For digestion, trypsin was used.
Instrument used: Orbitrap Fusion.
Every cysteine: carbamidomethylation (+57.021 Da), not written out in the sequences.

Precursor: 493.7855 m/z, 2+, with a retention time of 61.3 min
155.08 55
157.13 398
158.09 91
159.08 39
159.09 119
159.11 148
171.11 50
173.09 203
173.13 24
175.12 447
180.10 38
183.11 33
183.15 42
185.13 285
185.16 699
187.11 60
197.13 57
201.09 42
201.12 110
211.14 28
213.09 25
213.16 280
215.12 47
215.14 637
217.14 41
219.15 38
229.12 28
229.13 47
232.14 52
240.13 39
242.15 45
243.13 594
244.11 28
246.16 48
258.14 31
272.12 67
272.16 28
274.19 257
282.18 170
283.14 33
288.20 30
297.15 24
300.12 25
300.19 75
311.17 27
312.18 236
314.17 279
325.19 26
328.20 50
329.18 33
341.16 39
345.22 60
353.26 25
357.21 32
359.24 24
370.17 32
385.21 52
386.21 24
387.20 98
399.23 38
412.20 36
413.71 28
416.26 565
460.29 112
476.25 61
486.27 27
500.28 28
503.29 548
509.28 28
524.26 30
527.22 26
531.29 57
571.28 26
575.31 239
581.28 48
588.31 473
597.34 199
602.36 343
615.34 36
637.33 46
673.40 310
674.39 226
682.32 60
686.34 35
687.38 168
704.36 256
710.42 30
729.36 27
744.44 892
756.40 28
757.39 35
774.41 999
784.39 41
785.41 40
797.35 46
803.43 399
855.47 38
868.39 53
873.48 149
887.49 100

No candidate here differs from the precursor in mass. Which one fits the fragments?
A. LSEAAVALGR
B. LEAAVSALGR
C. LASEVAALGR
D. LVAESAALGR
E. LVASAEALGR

Select B (LEAAVSALGR). The counts of b and y ions that match are 6 for A, 12 for B, 7 for C, 7 for D and 7 for E.

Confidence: secure
Annotated peaks: y8 = 744.44; a2 = 215.14; b2 = 243.13; y4 = 416.26; y5 = 503.29; y1 = 175.12; y6 = 602.36; y7 = 673.40; b3 = 314.17; y9 = 873.48; y1-NH3 = 158.09; int(EAA) = 272.12; y3 = 345.22; y2 = 232.14; b4 = 385.21; y3-NH3 = 328.20; y2-NH3 = 215.12; int(AAV) = 242.15; int(AVS-H2O) = 240.13; y9-H2O = 855.47; y4-NH3 = 399.23; int(AAVS) = 329.18; a4 = 357.21; int(AVS) = 258.14; int(SAL) = 272.16; y5-NH3 = 486.27
Likely also present: VLSVGDGIAR, charge 2, m/z 493.78; its peaks: b2 = 213.16; y2 = 246.16; b3 = 300.19; y3 = 359.24; y5 = 531.29; y6 = 588.31; y7 = 687.38; y8 = 774.41; y9 = 887.49